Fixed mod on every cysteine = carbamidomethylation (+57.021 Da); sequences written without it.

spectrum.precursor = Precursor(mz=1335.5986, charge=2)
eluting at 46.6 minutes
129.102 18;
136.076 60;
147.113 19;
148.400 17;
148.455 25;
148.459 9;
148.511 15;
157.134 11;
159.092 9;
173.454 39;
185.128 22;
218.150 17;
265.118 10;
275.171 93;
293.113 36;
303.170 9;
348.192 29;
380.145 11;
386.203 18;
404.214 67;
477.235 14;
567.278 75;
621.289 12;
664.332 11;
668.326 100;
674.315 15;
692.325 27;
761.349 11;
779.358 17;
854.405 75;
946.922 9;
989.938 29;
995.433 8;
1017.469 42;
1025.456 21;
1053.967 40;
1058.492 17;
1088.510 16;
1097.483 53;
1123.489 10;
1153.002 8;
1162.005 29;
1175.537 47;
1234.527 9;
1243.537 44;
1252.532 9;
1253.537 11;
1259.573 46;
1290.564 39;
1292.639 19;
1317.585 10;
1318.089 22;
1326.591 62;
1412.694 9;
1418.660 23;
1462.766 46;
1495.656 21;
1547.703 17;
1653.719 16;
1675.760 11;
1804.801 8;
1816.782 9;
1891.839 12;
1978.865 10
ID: ALYESGASSEQEKDSAYWTYEGAK
Confidence in the match: 99%
Elemental formula: C117H168N28O44 | Share of listed intensity explained: 83% | Bonds covered: 22 of 23 | Source protein: RND efflux system, periplasmic fusion protein CmeA (SMUL_0829, A0AA86AM20) | Position in protein: 134-157 | Precursor neutral mass: 2669.183 Da | Stretches of unproven order: A1-L2
Peak annotations:
668.326 → y6
275.171 → y3
567.278 → y5
854.405 → y7
404.214 → y4
1326.591 → prec-18^2
136.076 → Imm-Y
1097.483 → y20^2
1175.537 → y10
1243.537 → y22^2
1017.469 → y8
1053.967 → y19^2
1290.564 → y11
293.113 → internal YE
1162.005 → y21^2
989.938 → y17^2
348.192 → b3
692.325 → b7
1418.660 → y12
185.128 → b2
1025.456 → y18^2
1495.656 → b14
147.113 → y1
386.203 → y4-18
129.102 → y1-18
218.150 → y2
779.358 → b8
1547.703 → y13
1088.510 → y9
1653.719 → b16
674.315 → b7-18
477.235 → b4
1891.839 → y16
621.289 → b6
664.332 → a7
1675.760 → y14
1253.537 → b23-18^2
157.134 → a2
380.145 → internal YES
761.349 → b8-18
1978.865 → y17
265.118 → internal TY
1123.489 → b11
1234.527 → b12-18
159.092 → Imm-W
1816.782 → b17
1252.532 → b12
1153.002 → y21-18^2
995.433 → b10
1804.801 → y15

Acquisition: Organisms in this study: Sulfurospirillum multivorans and Sulfurospirillum cavolei NBRC 109482. Experimental condition: material: cells; extract: crude extract, short SDS gel cleanup. Digested with trypsin. Instrument used: Orbitrap Fusion. Fragmentation used: HCD.